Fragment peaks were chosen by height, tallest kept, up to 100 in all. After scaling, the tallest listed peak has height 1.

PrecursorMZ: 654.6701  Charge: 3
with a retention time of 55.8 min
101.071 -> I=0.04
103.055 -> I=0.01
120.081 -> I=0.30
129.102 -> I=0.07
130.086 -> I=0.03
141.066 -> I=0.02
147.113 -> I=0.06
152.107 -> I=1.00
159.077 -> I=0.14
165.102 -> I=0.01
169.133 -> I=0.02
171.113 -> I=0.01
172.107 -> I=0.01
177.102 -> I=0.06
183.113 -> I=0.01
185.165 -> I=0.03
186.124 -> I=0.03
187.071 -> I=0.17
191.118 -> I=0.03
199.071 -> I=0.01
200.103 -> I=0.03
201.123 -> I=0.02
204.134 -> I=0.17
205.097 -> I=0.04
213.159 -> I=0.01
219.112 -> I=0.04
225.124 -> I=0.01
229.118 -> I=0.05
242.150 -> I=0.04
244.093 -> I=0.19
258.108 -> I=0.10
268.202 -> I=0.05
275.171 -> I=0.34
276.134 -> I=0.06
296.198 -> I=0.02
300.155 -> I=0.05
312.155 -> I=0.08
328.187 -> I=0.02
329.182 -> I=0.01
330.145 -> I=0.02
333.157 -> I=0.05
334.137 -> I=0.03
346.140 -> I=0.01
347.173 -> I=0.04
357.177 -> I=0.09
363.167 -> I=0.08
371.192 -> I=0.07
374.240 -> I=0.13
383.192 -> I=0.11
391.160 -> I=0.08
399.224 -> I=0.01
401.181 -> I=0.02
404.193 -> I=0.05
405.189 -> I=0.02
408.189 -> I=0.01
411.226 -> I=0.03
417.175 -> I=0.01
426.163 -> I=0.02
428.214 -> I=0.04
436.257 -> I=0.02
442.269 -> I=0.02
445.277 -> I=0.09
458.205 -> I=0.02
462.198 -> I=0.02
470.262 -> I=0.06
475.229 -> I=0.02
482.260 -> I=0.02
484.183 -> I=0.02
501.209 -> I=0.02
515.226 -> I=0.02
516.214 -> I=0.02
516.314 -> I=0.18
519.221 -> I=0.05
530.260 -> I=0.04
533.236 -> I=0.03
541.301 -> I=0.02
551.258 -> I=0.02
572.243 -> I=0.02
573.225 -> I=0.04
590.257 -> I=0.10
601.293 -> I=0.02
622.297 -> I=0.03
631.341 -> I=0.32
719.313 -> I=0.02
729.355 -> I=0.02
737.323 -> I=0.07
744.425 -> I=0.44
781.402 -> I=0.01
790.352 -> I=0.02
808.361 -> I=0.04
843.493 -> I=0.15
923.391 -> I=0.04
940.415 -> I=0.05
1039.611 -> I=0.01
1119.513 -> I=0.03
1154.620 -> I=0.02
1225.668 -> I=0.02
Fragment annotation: 147.113 (y1 +K), 204.134 (y2 +G), 275.171 (y3 +A), 374.240 (y4 +V), 445.277 (y5 +A), 516.314 (y6 +A), 631.341 (y7 +D), 744.425 (y8 +L), 843.493 (y9 +V), 1039.611 (y10 +K[Crotonyl]), 1225.668 (y12 +AD), 187.071 (b2 +DA), 244.093 (b3 +G), 391.160 (b4 +F), 519.221 (b5 +Q), 590.257 (b6 +A), 737.323 (b7 +F), 808.361 (b8 +A), 923.391 (b9 +D), 1119.513 (b10 +K[Crotonyl]), 129.102 (y1-H2O), 130.086 (y1-NH3), 186.124 (y2-H2O), 501.209 (b5-H2O), 572.243 (b6-H2O), 573.225 (b6-NH3), 719.313 (b7-H2O), 790.352 (b8-H2O), 551.258 (b10-H2O^2+), 159.077 (a2), 363.167 (a4), 171.113 (internal AV), 172.107 (internal QA-CO), 177.102 (internal GF-CO), 185.165 (internal VL-CO), 191.118 (internal AF-CO), 200.103 (internal QA), 201.123 (internal LD-CO), 205.097 (internal GF), 213.159 (internal VL), 219.112 (internal AF), 229.118 (internal LD), 242.150 (internal AAV), 258.108 (internal DAA), 268.202 (internal K[Crotonyl]V-CO), 276.134 (internal FQ), 296.198 (internal K[Crotonyl]V), 300.155 (internal LDA), 312.155 (internal DK[Crotonyl]), 328.187 (internal VLD), 333.157 (internal GFQ), 334.137 (internal FAD), 347.173 (internal FQA), 357.177 (internal DAAV), 371.192 (internal LDAA), 383.192 (internal ADK[Crotonyl]), 399.224 (internal VLDA), 404.193 (internal AGFQ), 411.226 (internal DK[Crotonyl]V), 482.260 (internal ADK[Crotonyl]V), 530.260 (internal FADK[Crotonyl]), 101.071 (Imm-Q), 120.081 (Imm-F)
First choice: DAGFQAFADK[Crotonyl]VLDAAVAGK (very high, 99%)
Chemical formula: C89H136N22O28; Bond coverage: 17 of 18; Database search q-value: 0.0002; Protein's organism: Escherichia coli; Order taken from the database: D1-A2

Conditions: The sample was sourced from Escherichia coli. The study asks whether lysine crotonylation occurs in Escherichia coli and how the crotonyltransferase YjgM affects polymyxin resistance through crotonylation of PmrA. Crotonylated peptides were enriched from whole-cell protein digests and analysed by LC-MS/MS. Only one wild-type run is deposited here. Experimental condition: material: whole-cell protein; genotype: wild type; extract: crotonyl-lysine peptide enrichment. The digesting enzyme was trypsin. The spectra come from Q Exactive, and fragmentation was by HCD.